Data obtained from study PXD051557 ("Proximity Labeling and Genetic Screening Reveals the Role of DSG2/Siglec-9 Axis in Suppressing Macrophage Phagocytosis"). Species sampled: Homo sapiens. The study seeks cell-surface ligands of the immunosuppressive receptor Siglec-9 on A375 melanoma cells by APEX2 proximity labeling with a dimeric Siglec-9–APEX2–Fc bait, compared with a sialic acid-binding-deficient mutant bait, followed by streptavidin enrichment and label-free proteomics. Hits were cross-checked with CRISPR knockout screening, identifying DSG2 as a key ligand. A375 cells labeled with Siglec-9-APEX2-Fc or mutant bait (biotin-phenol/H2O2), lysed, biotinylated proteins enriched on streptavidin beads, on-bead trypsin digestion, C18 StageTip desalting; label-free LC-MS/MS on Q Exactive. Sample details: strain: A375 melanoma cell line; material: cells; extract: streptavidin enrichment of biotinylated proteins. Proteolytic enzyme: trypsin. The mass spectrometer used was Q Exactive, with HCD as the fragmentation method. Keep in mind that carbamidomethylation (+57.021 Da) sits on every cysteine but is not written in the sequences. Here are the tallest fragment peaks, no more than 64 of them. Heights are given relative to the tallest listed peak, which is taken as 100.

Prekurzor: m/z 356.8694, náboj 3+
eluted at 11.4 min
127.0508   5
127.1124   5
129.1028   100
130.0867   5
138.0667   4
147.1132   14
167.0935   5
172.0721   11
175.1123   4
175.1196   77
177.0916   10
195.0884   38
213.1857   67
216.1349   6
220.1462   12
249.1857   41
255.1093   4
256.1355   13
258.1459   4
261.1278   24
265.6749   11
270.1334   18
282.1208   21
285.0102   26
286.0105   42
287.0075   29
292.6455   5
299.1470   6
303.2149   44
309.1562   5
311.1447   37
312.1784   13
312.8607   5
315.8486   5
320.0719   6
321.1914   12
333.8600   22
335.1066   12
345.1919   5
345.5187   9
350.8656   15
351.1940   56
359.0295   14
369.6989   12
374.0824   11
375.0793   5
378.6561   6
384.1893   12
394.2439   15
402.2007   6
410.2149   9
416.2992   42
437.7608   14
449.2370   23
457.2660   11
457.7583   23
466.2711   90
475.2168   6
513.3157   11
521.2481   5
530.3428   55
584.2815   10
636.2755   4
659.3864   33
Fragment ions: 466.2711 -> y8 2+, 175.1196 -> y1, 351.1940 -> precursor-NH3 3+, 530.3428 -> y4, 303.2149 -> y2, 416.2992 -> y3, 195.0884 -> b2, 659.3864 -> y5, 261.1278 -> b5-H2O 2+, 457.7583 -> y8-NH3 2+, 282.1208 -> b3, 270.1334 -> b5 2+, 394.2439 -> y6 2+, 350.8656 -> precursor-H2O 3+, 437.7608 -> y7 2+, 321.1914 -> y5-H2O 2+, 513.3157 -> y4-NH3, 457.2660 -> y8-H2O 2+, 265.6749 -> y4 2+, 410.2149 -> b4, 402.2007 -> int. GSKE, 216.1349 -> int. SK, 521.2481 -> b5-H2O, 167.0935 -> a2, 258.1459 -> int. KE, 636.2755 -> b6-NH3
Likeliest peptide: HGSKENLKR - 99%
Modified residues: none | Precursor mass error: +2.6 ppm | Explained intensity: 51% | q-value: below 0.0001 | Protein match: NK-tumor recognition protein (NKTR, P30414) | Precursor neutral mass: 1067.586 Da | Residues the ladder does not order: none